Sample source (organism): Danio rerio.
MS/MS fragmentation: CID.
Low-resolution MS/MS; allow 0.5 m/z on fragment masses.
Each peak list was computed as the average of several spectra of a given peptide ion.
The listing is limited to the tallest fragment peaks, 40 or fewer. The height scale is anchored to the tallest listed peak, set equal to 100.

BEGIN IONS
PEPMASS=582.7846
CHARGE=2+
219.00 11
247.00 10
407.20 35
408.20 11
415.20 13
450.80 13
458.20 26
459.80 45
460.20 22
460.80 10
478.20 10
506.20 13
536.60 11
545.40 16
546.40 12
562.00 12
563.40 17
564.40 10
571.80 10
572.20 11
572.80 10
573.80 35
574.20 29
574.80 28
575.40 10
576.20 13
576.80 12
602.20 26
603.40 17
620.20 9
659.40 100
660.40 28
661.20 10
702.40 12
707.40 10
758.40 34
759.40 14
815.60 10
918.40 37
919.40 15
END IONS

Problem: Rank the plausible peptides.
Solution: FVC(+57.02)VGGSPWR, 99%

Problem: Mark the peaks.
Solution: {"a2": 219.00, "b2": 247.00, "b3": 407.20, "b3 iso1": 408.20, "y3": 458.20, "y8++": 459.80, "a4": 478.20, "b4": 506.20, "y4": 545.40, "b5": 563.40, "precursor-H2O++": 573.80, "y5 or b6-H2O": 602.20, "b6": 620.20, "y6": 659.40, "y6 iso1": 660.40, "b7": 707.40, "y7": 758.40, "y7 iso1": 759.40, "y8": 918.40, "y8 iso1": 919.40}